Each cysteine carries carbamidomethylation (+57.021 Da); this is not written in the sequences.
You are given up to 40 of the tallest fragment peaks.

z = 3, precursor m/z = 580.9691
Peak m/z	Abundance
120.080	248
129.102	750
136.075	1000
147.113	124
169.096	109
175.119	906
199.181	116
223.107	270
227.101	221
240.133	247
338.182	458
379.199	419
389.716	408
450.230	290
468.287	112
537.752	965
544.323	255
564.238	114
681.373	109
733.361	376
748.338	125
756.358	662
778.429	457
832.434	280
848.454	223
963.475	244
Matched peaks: 175.119 y1 +R; 544.323 y4 +LQQ; 681.373 y5 +H; 778.429 y6 +P; 389.716 y6++; 733.361 b6; 832.434 b7 +V; 963.475 b8 +M; 136.075 imm(Y)
Best hit: NYLRGEVMPHLQQR, fairly high, 90%
PTMs: none; Calculated mass: 1739.8890 Da; Error: -2.0 ppm; Backbone bonds with an ion: 6 of 13; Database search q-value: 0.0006; From protein: tRNA(Ile)-lysidine synthase (tilS, Q88MG3); Residues: 185-198; Species: Pseudomonas putida; Measured neutral mass: 1739.885 Da; Order not shown by the fragments: N1-E6, L11-Q13

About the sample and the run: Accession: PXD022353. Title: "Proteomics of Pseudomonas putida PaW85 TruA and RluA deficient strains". The sample derives from Pseudomonas putida KT2440. Proteins were proteolysed with trypsin. MS used: LTQ Orbitrap XL.